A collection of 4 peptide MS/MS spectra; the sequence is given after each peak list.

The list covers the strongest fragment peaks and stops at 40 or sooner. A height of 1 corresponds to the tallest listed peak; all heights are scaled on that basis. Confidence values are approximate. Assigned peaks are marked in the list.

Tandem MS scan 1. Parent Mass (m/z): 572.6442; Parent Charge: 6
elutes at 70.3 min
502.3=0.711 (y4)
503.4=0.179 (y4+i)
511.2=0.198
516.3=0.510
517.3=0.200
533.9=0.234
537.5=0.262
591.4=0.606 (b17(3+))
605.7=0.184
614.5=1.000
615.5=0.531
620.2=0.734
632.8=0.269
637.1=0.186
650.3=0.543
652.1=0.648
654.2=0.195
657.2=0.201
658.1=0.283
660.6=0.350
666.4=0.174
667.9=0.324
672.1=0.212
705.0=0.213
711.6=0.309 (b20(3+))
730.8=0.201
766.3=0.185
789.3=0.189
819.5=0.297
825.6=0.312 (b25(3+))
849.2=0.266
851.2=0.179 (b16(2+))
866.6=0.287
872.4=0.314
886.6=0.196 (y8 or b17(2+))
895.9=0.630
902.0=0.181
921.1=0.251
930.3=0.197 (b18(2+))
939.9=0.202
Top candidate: IVVHMAHALKPGEFGLASIC(cam)NGGGGASALLIEKL (fairly confident, 90%)

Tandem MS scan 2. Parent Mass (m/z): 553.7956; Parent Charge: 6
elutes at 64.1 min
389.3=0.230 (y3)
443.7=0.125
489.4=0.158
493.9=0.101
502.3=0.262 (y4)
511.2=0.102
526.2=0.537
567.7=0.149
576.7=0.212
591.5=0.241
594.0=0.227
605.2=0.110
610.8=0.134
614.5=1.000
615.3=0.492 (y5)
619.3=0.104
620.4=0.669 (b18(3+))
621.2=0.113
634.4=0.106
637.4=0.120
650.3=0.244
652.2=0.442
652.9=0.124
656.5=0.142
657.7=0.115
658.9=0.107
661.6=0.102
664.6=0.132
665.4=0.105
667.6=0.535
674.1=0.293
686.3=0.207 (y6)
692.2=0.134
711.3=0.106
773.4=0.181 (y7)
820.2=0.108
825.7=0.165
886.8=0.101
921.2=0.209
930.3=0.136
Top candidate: IVVHMAHALKPGEFGLASIC(cam)NGGGGASALLIEK (fairly confident, 90%)

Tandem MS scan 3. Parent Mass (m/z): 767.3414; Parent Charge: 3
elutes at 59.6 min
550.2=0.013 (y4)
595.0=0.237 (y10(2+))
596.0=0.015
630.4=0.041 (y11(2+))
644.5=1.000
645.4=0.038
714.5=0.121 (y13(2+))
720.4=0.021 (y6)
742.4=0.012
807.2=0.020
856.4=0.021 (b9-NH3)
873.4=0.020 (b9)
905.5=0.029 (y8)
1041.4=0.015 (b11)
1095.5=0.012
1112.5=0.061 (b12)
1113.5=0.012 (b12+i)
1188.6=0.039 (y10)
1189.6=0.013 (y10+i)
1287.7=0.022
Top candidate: GNAGDC(cam)LANPAAPWGQGIDMER (fairly confident, 90%)

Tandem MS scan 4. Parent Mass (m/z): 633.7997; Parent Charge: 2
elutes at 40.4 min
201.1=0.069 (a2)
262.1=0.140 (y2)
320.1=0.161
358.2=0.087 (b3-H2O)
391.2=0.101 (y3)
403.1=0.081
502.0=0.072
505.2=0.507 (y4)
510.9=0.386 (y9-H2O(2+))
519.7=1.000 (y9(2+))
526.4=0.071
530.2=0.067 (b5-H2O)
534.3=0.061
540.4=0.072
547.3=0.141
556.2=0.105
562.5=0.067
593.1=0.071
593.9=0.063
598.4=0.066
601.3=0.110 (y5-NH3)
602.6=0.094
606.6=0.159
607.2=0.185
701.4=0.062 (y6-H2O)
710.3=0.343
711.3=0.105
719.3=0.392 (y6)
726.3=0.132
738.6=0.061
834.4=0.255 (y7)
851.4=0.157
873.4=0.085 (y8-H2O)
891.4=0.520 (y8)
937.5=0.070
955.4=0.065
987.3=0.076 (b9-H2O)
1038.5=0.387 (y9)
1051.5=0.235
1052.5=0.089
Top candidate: EVFGDTLNESR (confident, 99%)

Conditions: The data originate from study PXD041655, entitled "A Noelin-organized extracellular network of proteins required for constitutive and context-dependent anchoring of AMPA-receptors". Species in the dataset: Mus musculus and Rattus norvegicus. The proteins had been digested by trypsin. MS2 fragmentation method: CID. Fragment masses are of low resolution, good to about 0.5 m/z.